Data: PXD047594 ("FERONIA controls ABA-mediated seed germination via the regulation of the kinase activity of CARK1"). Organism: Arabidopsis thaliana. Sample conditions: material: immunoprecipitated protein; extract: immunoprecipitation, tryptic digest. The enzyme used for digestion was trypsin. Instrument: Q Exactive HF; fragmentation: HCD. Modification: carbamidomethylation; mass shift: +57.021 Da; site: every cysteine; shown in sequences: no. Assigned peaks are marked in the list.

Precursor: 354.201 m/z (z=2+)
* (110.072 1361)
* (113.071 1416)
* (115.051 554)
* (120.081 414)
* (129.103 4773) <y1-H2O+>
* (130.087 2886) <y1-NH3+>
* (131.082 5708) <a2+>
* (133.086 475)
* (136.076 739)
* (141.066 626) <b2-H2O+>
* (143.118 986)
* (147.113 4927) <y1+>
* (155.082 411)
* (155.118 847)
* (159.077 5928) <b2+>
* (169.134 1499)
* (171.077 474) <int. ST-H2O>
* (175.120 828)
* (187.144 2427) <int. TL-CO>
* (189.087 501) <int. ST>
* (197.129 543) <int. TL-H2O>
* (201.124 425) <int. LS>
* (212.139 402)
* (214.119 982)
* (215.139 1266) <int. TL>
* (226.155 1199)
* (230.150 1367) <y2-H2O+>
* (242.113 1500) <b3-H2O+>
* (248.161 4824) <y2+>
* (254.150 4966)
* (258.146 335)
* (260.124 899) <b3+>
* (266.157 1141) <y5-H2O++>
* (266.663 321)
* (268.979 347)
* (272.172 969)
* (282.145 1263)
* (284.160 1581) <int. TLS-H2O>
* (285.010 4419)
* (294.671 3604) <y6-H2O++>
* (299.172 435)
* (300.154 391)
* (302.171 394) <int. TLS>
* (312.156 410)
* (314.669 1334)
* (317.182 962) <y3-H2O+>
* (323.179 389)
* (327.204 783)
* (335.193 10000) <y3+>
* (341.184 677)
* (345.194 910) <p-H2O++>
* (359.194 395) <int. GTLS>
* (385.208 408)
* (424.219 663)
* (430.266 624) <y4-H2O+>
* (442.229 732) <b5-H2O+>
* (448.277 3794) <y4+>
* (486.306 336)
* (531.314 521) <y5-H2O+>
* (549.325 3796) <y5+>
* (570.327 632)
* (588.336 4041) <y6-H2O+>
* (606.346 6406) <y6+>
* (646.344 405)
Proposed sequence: TGTLSTK
ID confidence: high
Close rivals: none
Cleavages seen: 6 of 6
Protein: Receptor-like cytoplasmic kinase 1 (CARK1, Q9LUT0)
Taxon: Arabidopsis thaliana
Observed mass: 706.387 Da
Cleavage: one end was not made by the enzyme
Order not fixed by the main ion series: none